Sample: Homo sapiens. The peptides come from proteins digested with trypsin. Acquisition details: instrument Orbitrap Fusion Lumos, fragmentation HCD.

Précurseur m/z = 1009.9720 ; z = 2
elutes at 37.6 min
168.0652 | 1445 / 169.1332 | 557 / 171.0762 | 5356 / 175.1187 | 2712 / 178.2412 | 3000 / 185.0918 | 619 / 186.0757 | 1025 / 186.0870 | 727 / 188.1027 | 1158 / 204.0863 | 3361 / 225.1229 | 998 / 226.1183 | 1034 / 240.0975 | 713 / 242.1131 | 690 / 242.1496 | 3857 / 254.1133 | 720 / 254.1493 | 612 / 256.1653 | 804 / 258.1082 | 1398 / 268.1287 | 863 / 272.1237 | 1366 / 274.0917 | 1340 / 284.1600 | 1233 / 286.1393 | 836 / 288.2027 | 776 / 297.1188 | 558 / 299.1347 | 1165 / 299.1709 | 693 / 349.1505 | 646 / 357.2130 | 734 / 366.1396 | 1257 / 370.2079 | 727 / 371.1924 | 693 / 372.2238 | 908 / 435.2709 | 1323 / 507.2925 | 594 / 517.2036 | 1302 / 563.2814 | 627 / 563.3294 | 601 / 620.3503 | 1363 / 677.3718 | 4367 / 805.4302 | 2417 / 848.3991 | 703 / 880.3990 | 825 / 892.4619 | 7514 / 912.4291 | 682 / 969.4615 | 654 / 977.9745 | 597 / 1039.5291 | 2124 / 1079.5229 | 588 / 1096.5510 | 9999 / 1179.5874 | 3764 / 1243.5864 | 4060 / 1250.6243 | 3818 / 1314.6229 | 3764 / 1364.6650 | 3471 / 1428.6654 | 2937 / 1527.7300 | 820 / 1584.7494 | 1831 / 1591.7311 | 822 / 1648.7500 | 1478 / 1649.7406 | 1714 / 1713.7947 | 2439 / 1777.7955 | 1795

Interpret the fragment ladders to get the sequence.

The 2+ precursor at m/z 1009.9720 corresponds to a neutral mass of 2017.929 Da.

y ladder as read from the C-terminus, with water plus a proton (19.018) as the base:
y1 175.1187: +156.1009 = R
y2 288.2027: +113.0840 = L/I
y3 435.2709: +147.0682 = F
y4 563.3294: +128.0585 = Q
y5 620.3503: +57.0209 = G
y6 677.3718: +57.0215 = G
y7 805.4302: +128.0584 = Q
y8 892.4619: +87.0317 = S
y9 1039.5291: +147.0672 = F
y10 1096.5510: +57.0219 = G
y11 1243.5864: +147.0354 = M(+15.99)
y12 1314.6229: +71.0365 = A
y13 1428.6654: +114.0425 = N
y14 1591.7311: +163.0657 = Y
y15 1648.7500: +57.0189 = G
y16 1777.7955: +129.0455 = a mass that would fit E
Interval from the last y ion to the full peptide (MH+): 241.14 = a gap consistent with L/I + Q

Series: b; read from: N-terminus; start: a proton (1.007):
b2 242.1496: +241.1423 = a gap consistent with L/I + Q
b3 371.1924: +129.0428 = a mass that would fit E

From these steps alone: <gap 241.1423><gap 129.0428>GYNAM[+15.9949]GFSQGGQFLR. Read L as L or I.

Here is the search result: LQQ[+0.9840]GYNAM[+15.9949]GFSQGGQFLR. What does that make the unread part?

241.1423 = LQ (calculated 241.143)
129.0428 = Q[+0.9840] (calculated 129.043)
Peptide mass: 2017.932 Da (calculated).

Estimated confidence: 0.98
Annotated peaks: 1096.55 [y10]; 892.46 [y8]; 677.37 [y6]; 1243.59 [y11]; 242.15 [b2]; 1250.62 [y12-CH4SO]; 1179.59 [y11-CH4SO]; 1314.62 [y12]; 1364.67 [y13-CH4SO]; 1428.67 [y13]; 175.12 [y1]; 1713.79 [y16-CH4SO]; 805.43 [y7]; 1039.53 [y9]; 1584.75 [y15-CH4SO]; 1777.80 [y16]; 1649.74 [y15 iso1]; 1648.75 [y15]; 258.11 [internal QQ[+0.9840]]; 620.35 [y5]; 435.27 [y3]; 225.12 [b2-NH3]; 880.40 [y16-H2O(2+)]; 1591.73 [y14]; 1527.73 [y14-CH4SO]; 288.20 [y2]; 186.09 [internal NA]; 371.19 [b3]; 349.15 [internal YNA]; 563.33 [y4]; 977.97 [p-CH4SO(2+)]; 1079.52 [y10-NH3]